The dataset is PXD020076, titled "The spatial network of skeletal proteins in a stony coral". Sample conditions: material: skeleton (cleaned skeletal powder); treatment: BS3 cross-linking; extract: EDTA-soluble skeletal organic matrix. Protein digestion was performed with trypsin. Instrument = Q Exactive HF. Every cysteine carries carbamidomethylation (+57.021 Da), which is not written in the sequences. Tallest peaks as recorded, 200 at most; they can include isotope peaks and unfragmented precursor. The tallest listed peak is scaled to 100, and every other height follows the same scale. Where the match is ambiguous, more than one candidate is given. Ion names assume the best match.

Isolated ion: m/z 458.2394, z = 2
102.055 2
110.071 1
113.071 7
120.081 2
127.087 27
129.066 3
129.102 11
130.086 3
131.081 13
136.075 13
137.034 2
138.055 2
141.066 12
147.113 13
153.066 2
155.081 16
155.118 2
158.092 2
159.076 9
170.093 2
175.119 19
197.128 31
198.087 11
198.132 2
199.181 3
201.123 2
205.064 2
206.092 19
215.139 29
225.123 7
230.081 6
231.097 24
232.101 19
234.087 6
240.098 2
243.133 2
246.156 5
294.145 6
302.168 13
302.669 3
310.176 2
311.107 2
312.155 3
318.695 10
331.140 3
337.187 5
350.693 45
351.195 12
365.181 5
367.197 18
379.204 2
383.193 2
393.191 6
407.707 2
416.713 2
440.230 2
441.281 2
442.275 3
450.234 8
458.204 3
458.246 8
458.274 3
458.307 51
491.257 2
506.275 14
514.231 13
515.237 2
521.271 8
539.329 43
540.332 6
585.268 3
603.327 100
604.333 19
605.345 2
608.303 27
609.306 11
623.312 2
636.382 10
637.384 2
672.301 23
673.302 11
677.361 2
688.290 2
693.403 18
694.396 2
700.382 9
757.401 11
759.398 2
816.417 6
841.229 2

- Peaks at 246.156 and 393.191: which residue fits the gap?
  The separation is 147.035, consistent with methionine (M) with oxidation at residue mass 147.035.

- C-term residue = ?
  The residue is arginine (R).

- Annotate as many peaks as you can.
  [(131.081, "a2"), (141.066, "b2-H2O"), (158.092, "y1-NH3"), (159.076, "b2"), (175.119, "y1"), (198.087, "b3-H2O"), (246.156, "y2"), (302.168, "y5^2"), (302.669, "y5^2+i"), (318.695, "y6-CH4SO^2"), (350.693, "y6^2"), (351.195, "y6^2+i"), (379.204, "y7^2"), (393.191, "y3"), (442.275, "y4-CH4SO"), (506.275, "y4"), (539.329, "y5-CH4SO"), (540.332, "y5-CH4SO+i"), (603.327, "y5"), (604.333, "y5+i"), (636.382, "y6-CH4SO"), (637.384, "y6-CH4SO+i"), (677.361, "b8-CH4SO"), (693.403, "y7-CH4SO"), (700.382, "y6"), (757.401, "y7")]

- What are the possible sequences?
  GTGPPLM[Oxidation]AR
Confidence: 0.99

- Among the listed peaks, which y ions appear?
  y1, y2, y3, y4, y5, y6 and y7.